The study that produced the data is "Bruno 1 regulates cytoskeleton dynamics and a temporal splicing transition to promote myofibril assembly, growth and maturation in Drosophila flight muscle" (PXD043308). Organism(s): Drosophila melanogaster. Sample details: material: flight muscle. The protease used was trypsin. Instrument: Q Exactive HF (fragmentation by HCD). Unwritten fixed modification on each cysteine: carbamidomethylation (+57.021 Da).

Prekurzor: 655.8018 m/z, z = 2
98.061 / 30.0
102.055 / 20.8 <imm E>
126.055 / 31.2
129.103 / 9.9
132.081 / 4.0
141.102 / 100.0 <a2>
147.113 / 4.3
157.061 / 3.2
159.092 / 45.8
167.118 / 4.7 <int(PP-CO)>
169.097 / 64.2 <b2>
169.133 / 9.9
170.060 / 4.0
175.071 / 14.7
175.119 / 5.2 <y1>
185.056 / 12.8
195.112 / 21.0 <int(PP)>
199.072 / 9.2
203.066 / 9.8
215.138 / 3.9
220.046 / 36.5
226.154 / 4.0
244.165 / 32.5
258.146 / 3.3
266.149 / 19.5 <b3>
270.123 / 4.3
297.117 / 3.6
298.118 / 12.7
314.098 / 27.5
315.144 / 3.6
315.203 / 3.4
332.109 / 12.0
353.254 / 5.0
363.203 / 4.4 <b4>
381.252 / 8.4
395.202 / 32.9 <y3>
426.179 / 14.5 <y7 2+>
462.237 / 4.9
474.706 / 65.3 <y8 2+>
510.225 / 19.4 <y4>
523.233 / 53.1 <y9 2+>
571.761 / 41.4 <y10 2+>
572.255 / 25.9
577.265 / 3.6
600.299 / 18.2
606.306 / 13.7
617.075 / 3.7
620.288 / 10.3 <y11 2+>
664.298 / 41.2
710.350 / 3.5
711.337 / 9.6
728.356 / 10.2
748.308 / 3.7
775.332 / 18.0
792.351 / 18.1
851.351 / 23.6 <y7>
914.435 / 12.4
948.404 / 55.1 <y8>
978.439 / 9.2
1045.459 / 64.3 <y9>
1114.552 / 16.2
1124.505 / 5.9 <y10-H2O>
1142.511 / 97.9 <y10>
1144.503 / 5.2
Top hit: APPPPPEDDGYR
Assignment confidence: near certain
Modifications: none | Chemical formula: C58H83N15O20 | Monoisotopic mass: 1309.5939 Da | Share of listed intensity explained: 56% | Backbone bonds with an ion: 8 of 11 | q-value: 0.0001 | Source protein: Flightin (fln, P35554) | Taxon: Drosophila melanogaster | Stretches of unproven order: P6-D8, G10-Y11
Likely also present: DSEWQSDM(ox)APK, charge 2, m/z 655.27; its peaks: 147.11 y1, 203.07 b2, 244.17 y2, 315.20 y3, 332.11 b3, 462.24 y4, 577.27 y5, 664.30 y6, 792.35 y7, 978.44 y8